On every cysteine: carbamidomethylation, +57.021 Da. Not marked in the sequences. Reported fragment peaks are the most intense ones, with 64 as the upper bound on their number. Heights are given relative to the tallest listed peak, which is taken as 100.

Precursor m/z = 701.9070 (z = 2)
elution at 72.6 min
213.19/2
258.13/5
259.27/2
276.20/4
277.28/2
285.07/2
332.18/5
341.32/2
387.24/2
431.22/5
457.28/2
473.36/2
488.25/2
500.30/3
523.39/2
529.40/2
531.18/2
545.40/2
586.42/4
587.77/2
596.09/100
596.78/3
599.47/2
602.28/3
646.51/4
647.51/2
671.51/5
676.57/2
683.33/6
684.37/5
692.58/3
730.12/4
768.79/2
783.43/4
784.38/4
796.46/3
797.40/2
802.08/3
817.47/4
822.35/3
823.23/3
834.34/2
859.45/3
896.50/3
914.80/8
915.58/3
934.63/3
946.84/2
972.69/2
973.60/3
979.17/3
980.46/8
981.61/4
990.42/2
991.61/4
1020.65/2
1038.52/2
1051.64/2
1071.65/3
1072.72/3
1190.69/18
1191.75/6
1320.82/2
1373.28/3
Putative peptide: VIPLYSWLVGQK [very strong, 99%]
Modifications: none
Molecular formula: C69H107N15O16
Mass error: -1.8 ppm
Share of listed intensity explained: 55%
Protein: histidine kinase (H641_02063, U1GIH1)
Location: 254-265
Protein's organism: Cutibacterium granulosum
Precursor neutral mass: 1401.799 Da
Order not shown by the fragments: V1-I2, P3-L4, S6-W7, G10-K12
Annotated peaks:
213.19/2 (b2)
258.13/5 (y2-NH3)
259.27/2 (?)
276.20/4 (?)
277.28/2 (?)
285.07/2 (?)
332.18/5 (y3)
341.32/2 (?)
387.24/2 (?)
431.22/5 (y4)
457.28/2 (?)
473.36/2 (?)
488.25/2 (?)
500.30/3 (?)
523.39/2 (?)
529.40/2 (?)
531.18/2 (?)
545.40/2 (?)
586.42/4 (b5)
587.77/2 (?)
596.09/100 (y10^2+)
596.78/3 (?)
599.47/2 (?)
602.28/3 (?)
646.51/4 (?)
647.51/2 (?)
671.51/5 (?)
676.57/2 (?)
683.33/6 (?)
684.37/5 (?)
692.58/3 (?)
730.12/4 (?)
768.79/2 (?)
783.43/4 (?)
784.38/4 (?)
796.46/3 (?)
797.40/2 (?)
802.08/3 (?)
817.47/4 (y7)
822.35/3 (?)
823.23/3 (?)
834.34/2 (?)
859.45/3 (b7)
896.50/3 (?)
914.80/8 (?)
915.58/3 (?)
934.63/3 (?)
946.84/2 (?)
972.69/2 (b8)
973.60/3 (?)
979.17/3 (?)
980.46/8 (y8)
981.61/4 (y8 13C)
990.42/2 (?)
991.61/4 (?)
1020.65/2 (?)
1038.52/2 (?)
1051.64/2 (?)
1071.65/3 (b9)
1072.72/3 (?)
1190.69/18 (y10)
1191.75/6 (y10 13C)
1320.82/2 (?)
1373.28/3 (?)

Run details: Sample organism: Cutibacterium granulosum DSM 20700. The proteins had been digested by trypsin. Run on Orbitrap Fusion Lumos, fragmented with CID. Fragment m/z values are accurate only to about 0.5.